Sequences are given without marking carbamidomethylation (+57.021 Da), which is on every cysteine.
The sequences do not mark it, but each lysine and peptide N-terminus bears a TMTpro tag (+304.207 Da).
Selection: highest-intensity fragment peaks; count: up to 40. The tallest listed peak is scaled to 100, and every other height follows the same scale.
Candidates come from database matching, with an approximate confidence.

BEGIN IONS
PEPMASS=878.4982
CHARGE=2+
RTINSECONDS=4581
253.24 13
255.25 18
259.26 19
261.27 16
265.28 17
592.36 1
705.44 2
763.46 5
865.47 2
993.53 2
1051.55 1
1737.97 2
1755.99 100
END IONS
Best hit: STVLCQPTGGK (confidence 0.90)
Formula: C63[13C]14H132N16[15N]4O23S | Monoisotopic mass: 1754.9846 Da | Error: -1.6 ppm | Bonds covered: 4 of 10 | Peptide ends: one end was not made by the enzyme | Order not shown by the fragments: S1-V3, P7-K11
Annotation: y5 = 763.46, y7 = 1051.55, b3 = 592.36, b4 = 705.44, b5 = 865.47, b6 = 993.53, precursor = 1755.99

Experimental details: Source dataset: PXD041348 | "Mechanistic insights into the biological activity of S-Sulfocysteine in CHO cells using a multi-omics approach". The sample was sourced from Cricetulus griseus. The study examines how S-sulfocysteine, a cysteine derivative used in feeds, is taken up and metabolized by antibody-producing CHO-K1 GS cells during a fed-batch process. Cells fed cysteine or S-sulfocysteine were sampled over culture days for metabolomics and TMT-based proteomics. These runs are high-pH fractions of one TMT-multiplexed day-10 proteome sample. Sample conditions: run type: fraction series; strain: CHO-K1 GS; material: cells; extract: tryptic peptides, high pH reversed-phase fraction; fraction: fraction 3. The sample was digested using trypsin. The instrument in this experiment was timsTOF Pro.